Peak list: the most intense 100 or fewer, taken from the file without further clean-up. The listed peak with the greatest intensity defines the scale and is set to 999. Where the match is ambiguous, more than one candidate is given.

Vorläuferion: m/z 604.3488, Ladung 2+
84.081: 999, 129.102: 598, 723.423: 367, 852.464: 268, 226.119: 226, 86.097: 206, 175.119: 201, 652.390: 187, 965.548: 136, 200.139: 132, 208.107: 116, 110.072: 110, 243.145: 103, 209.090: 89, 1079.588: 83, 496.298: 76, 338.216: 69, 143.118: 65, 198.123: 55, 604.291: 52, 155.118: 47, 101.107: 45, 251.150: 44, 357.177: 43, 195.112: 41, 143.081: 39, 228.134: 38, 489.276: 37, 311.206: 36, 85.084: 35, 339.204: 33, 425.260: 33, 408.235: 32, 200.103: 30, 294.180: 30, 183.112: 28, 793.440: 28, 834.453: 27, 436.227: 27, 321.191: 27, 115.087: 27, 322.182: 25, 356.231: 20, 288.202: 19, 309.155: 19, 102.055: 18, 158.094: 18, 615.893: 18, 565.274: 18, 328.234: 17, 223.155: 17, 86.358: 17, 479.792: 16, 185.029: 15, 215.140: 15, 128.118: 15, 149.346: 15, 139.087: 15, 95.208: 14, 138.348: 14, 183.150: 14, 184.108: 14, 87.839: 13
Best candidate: KNIEAGVAHIR
Match probability: 0.99
Mass error: -0.2 ppm
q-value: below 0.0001
Source protein: Small ribosomal subunit protein uS11 (rpsK, A0A0B6ASZ0)
Organism: Priestia megaterium
Precursor neutral mass: 1206.683 Da
Interpreted peaks:
84.081,immonium K-NH3
723.423,y7
852.464,y8
226.119,b2-NH3
86.097,immonium L/I
175.119,y1
652.390,y6
965.548,y9
200.139,int NI-CO
110.072,immonium H
243.145,b2
1079.588,y10
496.298,y4
338.216,b3-H2O
101.107,a1
251.150,int HI
357.177,int NIE
228.134,int NI
85.084,immonium K-NH3 iso1
339.204,b3-NH3
425.260,y3
408.235,y3-NH3
834.453,y8-H2O
356.231,b3
288.202,y2
102.055,immonium E
158.094,y1-NH3
328.234,a3
223.155,int HI-CO

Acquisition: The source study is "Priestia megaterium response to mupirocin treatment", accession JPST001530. Sample origin: Priestia megaterium NBRC 15308 = ATCC 14581. The study examines the expression of two isoleucyl-tRNA synthetase genes (ileS1, constitutive; ileS2, stress-induced and conferring mupirocin resistance) in Priestia megaterium. Cells were grown under control conditions and with mupirocin, and their proteomes were analysed. Recorded for this sample: strain: NBRC 15308 (ATCC 14581). The proteins underwent trypsin digestion. The instrument was Q Exactive.